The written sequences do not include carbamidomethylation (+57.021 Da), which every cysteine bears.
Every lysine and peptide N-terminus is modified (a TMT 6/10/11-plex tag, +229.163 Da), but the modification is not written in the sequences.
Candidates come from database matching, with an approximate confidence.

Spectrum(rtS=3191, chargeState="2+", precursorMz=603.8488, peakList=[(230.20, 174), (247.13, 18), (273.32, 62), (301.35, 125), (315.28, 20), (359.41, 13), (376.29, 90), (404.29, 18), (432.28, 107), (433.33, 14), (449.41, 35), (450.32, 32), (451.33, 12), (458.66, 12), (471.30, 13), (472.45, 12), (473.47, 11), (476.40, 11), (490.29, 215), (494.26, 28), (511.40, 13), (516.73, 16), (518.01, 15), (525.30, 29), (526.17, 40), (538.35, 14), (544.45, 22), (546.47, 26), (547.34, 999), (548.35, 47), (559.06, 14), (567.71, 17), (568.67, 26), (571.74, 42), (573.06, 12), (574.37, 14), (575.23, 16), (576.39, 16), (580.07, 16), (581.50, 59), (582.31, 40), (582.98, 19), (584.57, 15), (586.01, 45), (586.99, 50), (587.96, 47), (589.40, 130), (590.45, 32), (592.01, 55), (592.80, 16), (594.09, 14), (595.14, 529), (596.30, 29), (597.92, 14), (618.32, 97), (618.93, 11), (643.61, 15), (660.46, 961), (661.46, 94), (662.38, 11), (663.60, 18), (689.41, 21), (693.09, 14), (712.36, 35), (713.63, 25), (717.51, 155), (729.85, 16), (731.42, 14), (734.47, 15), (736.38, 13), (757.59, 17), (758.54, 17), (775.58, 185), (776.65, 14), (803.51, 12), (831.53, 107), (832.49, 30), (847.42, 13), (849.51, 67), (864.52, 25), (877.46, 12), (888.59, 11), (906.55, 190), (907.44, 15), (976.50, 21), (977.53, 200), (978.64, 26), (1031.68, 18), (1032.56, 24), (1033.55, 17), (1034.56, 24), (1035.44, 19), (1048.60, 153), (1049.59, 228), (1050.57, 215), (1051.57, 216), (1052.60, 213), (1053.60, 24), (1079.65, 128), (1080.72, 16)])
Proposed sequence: AMDAVNK
ID confidence: very high, 99%
Alternative assignments: none in contention
Formula: C46[13C]8H93N11[15N]2O15S | Theoretical neutral mass: 1205.6844 Da | Precursor error: -1.1 ppm | Explained intensity: 58% | Backbone bonds with an ion: 6 of 6 | Precursor neutral mass: 1205.683 Da
What each peak is: 273.32 a1 | 301.35 b1 | 376.29 y1 | 432.28 b2 | 433.33 b2 13C | 490.29 y2 | 547.34 b3 | 548.35 b3 13C | 589.40 y3 | 595.14 precursor-18^2+ | 618.32 b4 | 660.46 y4 | 661.46 y4 13C | 689.41 a5 | 717.51 b5 | 775.58 y5 | 776.65 y5 13C | 831.53 b6 | 832.49 b6 13C | 906.55 y6 | 907.44 y6 13C

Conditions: Biological source: Homo sapiens. Protease: trypsin. Tandem mass spectra were obtained on Orbitrap Fusion Lumos by means of CID fragmentation. MS2 resolution: low (0.5 m/z tolerance).